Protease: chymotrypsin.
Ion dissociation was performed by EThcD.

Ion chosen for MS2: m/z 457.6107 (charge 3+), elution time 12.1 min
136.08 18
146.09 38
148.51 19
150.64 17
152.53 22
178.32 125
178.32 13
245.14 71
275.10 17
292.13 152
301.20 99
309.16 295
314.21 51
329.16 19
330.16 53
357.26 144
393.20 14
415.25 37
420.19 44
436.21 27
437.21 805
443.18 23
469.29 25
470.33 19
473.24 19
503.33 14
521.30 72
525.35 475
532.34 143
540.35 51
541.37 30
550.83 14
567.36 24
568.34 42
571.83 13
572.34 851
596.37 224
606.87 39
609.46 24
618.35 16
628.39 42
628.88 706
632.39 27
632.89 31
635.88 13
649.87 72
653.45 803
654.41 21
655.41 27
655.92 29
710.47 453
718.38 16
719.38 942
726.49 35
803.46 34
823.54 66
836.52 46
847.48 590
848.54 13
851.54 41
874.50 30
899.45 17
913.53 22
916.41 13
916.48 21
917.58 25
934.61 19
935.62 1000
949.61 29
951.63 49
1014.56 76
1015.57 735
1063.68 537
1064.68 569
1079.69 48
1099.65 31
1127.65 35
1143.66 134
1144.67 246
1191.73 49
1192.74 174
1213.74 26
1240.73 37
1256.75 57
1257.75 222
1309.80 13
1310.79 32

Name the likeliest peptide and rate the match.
{"YQQKPGKAPKLL": "confident, 99%"}

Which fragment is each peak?
ion	m/z
y4	470.33
y5	541.37
y7	726.49
y8	823.54
y9	951.63
y10	1079.69
y10++	540.35
z3	357.26
z5	525.35
z6	653.45
z7	710.47
z9	935.62
z10	1063.68
z10++	532.34
z11	1191.73
z11++	596.37
b2	292.13
b3	420.19
c2	309.16
c3	437.21
c6	719.38
c7	847.48
c9	1015.57
c10	1143.66
c10++	572.34
c11	1256.75
c11++	628.88
y9-NH3	934.61
z10+H	1064.68
z11+H	1192.74
b2-NH3	275.10
c3-H	436.21
c6-H	718.38
c9-H	1014.56
imm. Y	136.08

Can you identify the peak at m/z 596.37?
The peak at m/z 596.37 comes from z11++, that is, the last 11 residues (QQKPGKAPKLL), charge 2+.

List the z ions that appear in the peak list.
z3, z5, z6, z7, z9, z10 and z11.

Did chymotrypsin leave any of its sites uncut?
2, C-terminal to Y1 and L11.

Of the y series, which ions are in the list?
y4, y5, y7, y8, y9 and y10.